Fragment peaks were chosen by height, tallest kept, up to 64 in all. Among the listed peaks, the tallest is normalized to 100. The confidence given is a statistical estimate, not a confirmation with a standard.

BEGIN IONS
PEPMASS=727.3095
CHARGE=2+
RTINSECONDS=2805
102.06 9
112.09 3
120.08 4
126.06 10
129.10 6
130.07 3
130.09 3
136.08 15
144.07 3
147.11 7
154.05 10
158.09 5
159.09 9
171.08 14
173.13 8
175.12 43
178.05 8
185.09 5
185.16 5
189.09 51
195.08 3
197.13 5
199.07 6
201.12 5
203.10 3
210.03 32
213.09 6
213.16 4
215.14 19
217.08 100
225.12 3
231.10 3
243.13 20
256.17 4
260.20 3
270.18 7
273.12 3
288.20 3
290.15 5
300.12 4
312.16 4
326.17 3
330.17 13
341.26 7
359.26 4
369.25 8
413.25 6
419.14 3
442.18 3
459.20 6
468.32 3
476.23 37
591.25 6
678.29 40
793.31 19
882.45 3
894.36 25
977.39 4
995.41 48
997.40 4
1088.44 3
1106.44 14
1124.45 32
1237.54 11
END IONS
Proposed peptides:
1. SEIETTDSDWDR | secure
Mods: none
Monoisotopic mass: 1452.6005 Da
Error: +2.7 ppm
Matched intensity: 72%
Organism: Mycolicibacterium smegmatis
Residues whose order the peaks leave open: S1-E2
Assigned peaks: 102.06 E immonium, 112.09 R-NH3 immonium, 158.09 y1-NH3, 159.09 W immonium, 175.12 y1, 185.09 int TT-H2O, 189.09 a2, 199.07 b2-H2O, 203.10 int TT, 213.09 int ET-H2O, 215.14 int EI-CO, 217.08 b2, 225.12 int EI-H2O, 231.10 int ET, 243.13 int EI, 273.12 y2-NH3, 290.15 y2, 312.16 b3-H2O, 330.17 b3, 419.14 int TDSD, 476.23 y3, 591.25 y4, 678.29 y5, 793.31 y6, 894.36 y7, 977.39 y8-H2O, 995.41 y8, 1106.44 y9-H2O, 1124.45 y9, 1237.54 y10

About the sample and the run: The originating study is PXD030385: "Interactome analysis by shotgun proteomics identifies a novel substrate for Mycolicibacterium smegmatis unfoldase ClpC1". Origin (species): Mycolicibacterium smegmatis MC2 155. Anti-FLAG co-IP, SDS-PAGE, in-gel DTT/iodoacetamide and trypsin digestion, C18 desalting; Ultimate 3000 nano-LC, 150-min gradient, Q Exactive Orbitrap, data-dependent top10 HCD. Experimental condition: strain: MC2155; treatment: anti-FLAG co-immunoprecipitation. Protein digestion was performed with trypsin. Measured on Q Exactive.